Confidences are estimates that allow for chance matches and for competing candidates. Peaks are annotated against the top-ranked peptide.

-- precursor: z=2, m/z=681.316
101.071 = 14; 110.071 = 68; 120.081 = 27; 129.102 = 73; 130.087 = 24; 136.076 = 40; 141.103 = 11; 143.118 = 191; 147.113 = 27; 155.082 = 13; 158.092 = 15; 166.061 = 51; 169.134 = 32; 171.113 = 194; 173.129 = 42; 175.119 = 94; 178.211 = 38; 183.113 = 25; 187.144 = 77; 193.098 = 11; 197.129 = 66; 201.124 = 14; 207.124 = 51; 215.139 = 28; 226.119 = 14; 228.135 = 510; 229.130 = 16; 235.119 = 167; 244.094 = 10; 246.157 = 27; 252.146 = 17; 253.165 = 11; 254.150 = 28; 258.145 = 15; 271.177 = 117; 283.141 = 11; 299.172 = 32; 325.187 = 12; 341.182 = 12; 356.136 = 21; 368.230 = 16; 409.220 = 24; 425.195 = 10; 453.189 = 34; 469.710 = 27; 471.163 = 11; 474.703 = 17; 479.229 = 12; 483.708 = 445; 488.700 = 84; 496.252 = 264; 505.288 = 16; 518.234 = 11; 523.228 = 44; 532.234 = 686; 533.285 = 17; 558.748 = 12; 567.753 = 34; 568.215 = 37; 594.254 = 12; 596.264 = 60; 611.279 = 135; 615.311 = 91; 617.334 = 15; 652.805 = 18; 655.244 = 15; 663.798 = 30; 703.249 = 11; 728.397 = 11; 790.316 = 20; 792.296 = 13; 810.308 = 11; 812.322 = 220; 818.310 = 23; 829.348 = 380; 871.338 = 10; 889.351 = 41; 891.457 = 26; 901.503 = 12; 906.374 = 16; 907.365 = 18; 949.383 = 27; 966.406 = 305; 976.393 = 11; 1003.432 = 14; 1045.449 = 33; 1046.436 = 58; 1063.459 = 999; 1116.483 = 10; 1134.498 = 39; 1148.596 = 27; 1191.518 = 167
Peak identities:
147.113  y1
1063.459  y8
532.234  y8++
1134.498  y9
567.753  y9++
1191.518  y10
596.264  y10++
171.113  b2
228.135  b3
299.172  b4
129.102  y1-H2O
130.087  y1-NH3
1045.449  y8-H2O
1046.436  y8-NH3
523.228  y8-H2O++
1116.483  y9-H2O
558.748  y9-H2O++
496.252  b6-H3PO4
611.279  b7-H3PO4
143.118  a2
271.177  a4
ID: IGGANT(+79.97)DS(+79.97)IILK (0.99)
Mods: phosphorylation on T6 and phosphorylation on S8
Molecular formula: C52H94N14O24P2
Matched intensity: 54%
Bond coverage: 4 of 11
Precursor neutral mass: 1360.617 Da

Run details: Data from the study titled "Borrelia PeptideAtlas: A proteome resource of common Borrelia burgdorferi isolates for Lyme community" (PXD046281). Organism of origin: Borreliella burgdorferi. Sample conditions: run type: fraction series; strain: B31-5A4; extract: total proteome, high pH reversed-phase fractionation; fraction: fraction 9.